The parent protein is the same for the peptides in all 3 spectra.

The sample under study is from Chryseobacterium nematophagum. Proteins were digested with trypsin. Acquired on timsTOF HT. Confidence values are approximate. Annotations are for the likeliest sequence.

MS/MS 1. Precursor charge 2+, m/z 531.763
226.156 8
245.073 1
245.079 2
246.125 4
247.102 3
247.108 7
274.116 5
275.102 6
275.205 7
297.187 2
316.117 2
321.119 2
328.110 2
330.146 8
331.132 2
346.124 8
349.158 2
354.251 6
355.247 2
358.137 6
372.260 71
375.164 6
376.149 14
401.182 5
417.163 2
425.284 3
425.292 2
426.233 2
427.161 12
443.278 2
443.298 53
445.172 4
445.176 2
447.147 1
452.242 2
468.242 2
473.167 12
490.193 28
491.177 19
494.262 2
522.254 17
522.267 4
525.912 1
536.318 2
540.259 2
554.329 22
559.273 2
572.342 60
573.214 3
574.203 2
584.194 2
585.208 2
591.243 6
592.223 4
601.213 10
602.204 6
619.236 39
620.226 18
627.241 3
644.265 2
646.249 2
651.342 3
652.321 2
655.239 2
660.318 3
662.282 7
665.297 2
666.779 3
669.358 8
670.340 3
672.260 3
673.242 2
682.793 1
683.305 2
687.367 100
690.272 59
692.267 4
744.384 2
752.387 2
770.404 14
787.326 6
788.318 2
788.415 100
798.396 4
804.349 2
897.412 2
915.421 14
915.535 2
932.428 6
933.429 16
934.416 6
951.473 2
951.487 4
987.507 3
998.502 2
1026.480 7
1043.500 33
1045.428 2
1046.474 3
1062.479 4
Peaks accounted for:
226.156 → int PK
245.079 → int DE
247.108 → a2
275.102 → b2
275.205 → y2
346.124 → int TDE
354.251 → y3-H2O
358.137 → b3-H2O
372.260 → y3
376.149 → b3
417.163 → int TDEA
425.284 → y4-H2O
426.233 → int EAPK
443.298 → y4
473.167 → b4-H2O
491.177 → b4
554.329 → y5-H2O
572.342 → y5
592.223 → a5
602.204 → b5-H2O
620.226 → b5
669.358 → y6-H2O
670.340 → y6-NH3
673.242 → b6-H2O
687.367 → y6
770.404 → y7-H2O
788.318 → b7
788.415 → y7
951.473 → y8
First choice: (pyro)-QYTDEAPKK
How sure: 0.99

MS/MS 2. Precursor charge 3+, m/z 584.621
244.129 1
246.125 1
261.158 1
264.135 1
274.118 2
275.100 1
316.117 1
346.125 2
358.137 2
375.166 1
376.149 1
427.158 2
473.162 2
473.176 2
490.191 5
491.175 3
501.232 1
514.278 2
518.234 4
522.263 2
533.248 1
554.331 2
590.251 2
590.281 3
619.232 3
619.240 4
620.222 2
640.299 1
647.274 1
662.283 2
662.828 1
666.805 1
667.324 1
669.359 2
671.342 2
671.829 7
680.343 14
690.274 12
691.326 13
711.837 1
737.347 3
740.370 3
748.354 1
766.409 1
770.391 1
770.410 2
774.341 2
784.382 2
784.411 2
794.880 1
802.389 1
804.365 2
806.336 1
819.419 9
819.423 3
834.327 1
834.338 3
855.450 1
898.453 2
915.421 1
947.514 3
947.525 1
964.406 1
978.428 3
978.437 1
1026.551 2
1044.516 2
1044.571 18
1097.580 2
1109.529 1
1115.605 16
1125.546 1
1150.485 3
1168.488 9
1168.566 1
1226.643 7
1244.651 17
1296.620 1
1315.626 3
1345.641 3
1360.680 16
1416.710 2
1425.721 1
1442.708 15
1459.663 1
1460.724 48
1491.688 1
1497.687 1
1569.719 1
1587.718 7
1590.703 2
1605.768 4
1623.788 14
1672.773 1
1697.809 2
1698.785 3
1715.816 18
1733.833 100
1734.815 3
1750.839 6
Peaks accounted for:
244.129 → y2-NH3
261.158 → y2
264.135 → a2
274.118 → b2-H2O
275.100 → b2-NH3
316.117 → int DEA
346.125 → int TDE
375.166 → b3-H2O
376.149 → b3-NH3
490.191 → b4-H2O
491.175 → b4-NH3
501.232 → y4-H2O
514.278 → y9-NH3(2+)
522.263 → b9-H2O(2+)
590.281 → y5
619.232 → b5-H2O
620.222 → b5-NH3
671.342 → y12-H2O(2+)
671.829 → y12-NH3(2+)
680.343 → y12(2+)
690.274 → b6-H2O
691.326 → y6
737.347 → b13-H2O(2+)
802.389 → y7-NH3
819.419 → y7
915.421 → b8-H2O
947.514 → y8
1026.551 → y9-H2O
1044.571 → y9
1115.605 → y10
1226.643 → y11-H2O
1244.651 → y11
1345.641 → b12-NH3
1442.708 → y13-H2O
1460.724 → y13
1491.688 → b13
1587.718 → b14-H2O
1623.788 → y14
First choice: QYTDEAPKKTAEENK
How sure: 0.99

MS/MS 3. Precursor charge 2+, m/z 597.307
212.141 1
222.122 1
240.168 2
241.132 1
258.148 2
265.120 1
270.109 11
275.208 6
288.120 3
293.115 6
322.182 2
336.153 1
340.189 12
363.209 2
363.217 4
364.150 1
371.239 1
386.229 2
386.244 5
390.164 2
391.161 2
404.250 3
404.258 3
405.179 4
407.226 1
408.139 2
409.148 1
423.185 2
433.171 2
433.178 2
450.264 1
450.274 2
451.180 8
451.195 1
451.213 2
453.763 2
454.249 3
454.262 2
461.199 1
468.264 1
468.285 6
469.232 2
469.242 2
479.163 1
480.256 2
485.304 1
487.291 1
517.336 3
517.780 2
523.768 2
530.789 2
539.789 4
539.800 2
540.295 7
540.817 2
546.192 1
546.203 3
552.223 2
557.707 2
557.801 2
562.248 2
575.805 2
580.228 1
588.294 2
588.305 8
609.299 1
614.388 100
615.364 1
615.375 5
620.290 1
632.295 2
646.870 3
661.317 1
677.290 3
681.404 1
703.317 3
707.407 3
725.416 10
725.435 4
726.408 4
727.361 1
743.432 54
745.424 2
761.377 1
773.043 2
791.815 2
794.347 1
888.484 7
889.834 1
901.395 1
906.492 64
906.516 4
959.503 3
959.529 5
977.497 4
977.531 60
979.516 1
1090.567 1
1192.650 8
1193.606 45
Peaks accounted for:
258.148 → int EK
265.120 → int YE-CO
270.109 → b3-H2O
275.208 → y2
288.120 → b3
293.115 → int YE
336.153 → int TAY
340.189 → int EPI
363.217 → y6-H2O(2+)
364.150 → int AYE
386.244 → y3-H2O
390.164 → int YEP
404.250 → y3
423.185 → a4
433.171 → b4-H2O
451.180 → b4
468.285 → int PIEK
469.232 → int EPIE
480.256 → y8-H2O(2+)
517.336 → y4
530.789 → y9-H2O(2+)
539.789 → y9(2+)
580.228 → b5
588.305 → prec-H2O(2+)
614.388 → y5
677.290 → b6
725.416 → y6-H2O
726.408 → y6-NH3
743.432 → y6
888.484 → y7-H2O
901.395 → b8-H2O
906.492 → y7
959.529 → y8-H2O
977.531 → y8
1193.606 → prec
First choice: DTAYEPIEKK
How sure: 0.99

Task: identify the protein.
OmpH family outer membrane protein (D1631_04805, A0A3M7LE65).

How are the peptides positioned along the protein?
QYTDEAPKK (71-79), QYTDEAPKKTAEENK (71-85), DTAYEPIEKK (114-123).

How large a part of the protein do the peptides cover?
The sequence coverage is 25 of 166 residues, equal to 15%.